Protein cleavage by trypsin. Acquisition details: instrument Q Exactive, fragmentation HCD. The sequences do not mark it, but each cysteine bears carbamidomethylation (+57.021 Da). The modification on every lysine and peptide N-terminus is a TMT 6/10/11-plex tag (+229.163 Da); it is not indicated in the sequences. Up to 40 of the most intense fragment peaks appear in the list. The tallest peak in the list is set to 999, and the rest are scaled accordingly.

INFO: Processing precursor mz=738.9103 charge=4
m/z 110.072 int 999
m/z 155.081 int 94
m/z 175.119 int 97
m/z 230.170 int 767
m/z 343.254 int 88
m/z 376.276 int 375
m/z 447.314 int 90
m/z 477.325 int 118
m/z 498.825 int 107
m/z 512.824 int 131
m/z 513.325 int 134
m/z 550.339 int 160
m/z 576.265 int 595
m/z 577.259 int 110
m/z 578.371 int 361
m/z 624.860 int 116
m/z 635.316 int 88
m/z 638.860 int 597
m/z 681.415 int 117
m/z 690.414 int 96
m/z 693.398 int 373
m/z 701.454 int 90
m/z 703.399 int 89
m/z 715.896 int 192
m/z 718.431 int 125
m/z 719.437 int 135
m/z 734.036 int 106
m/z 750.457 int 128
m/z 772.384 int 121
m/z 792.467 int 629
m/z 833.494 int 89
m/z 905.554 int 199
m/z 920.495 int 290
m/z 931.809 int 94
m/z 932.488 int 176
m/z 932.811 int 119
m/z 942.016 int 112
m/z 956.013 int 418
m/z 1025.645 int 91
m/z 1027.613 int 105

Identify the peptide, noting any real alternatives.
ACDPVFKPGPPTNAHIVDTTK (near certain, 99%)

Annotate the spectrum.
376.276: y(1) +K, 477.325: y(2) +T, 578.371: y(3) +T, 693.398: y(4) +D, 792.467: y(5) +V, 905.554: y(6) +I, 576.265: b(3) +ACD, 772.384: b(5) +PV, 638.860: b(7) 2+ +FK, 715.896: b(9) 2+ +PG, 920.495: b(13) 2+, 956.013: b(14) 2+ +A, 155.081: int PG, 701.454: int PVFK, 110.072: immonium H, 230.170: whole tag